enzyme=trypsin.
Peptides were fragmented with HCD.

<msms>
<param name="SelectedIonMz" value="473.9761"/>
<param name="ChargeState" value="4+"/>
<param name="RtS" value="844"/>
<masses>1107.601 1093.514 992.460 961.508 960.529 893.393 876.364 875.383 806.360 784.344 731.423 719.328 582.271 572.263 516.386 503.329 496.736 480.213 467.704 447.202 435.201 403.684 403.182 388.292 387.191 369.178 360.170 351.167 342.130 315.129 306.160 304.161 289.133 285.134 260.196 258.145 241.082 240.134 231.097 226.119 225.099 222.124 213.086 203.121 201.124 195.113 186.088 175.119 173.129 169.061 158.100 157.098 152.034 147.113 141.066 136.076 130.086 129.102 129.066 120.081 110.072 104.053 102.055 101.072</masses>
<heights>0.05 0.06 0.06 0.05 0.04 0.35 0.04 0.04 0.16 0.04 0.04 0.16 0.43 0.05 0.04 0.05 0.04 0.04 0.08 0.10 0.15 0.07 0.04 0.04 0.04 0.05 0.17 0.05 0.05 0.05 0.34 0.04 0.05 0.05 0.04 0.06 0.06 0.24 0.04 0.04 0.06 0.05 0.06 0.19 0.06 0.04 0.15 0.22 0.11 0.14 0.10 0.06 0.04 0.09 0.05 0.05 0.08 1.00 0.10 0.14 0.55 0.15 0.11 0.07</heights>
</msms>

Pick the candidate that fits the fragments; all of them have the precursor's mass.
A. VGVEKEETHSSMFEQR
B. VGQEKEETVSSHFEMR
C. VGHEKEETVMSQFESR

B

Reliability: 0.99
Ions assigned: y1 = 175.119, y2 = 306.160, y3 = 435.201, y4 = 582.271, y5 = 719.328, y5(2+) = 360.170, y6 = 806.360, y6(2+) = 403.684, y7 = 893.393, y7(2+) = 447.202, y8 = 992.460, y8(2+) = 496.736, y9 = 1093.514, b2 = 157.098, y2-NH3 = 289.133, y5-H2O(2+) = 351.167, y7-H2O = 875.383, y7-NH3 = 876.364, a2 = 129.102, int(TV-CO) = 173.129, int(GQ) = 186.088, int(TV) = 201.124, int(ET-H2O) = 213.086, int(SH) = 225.099, int(ET) = 231.097, int(EK-H2O) = 240.134, int(EK) = 258.145, int(HF) = 285.134, int(GQE) = 315.129, int(EKE-H2O) = 369.178, int(EKE) = 387.191, immonium Q = 101.072, immonium E = 102.055, immonium M = 104.053, immonium H = 110.072, immonium F = 120.081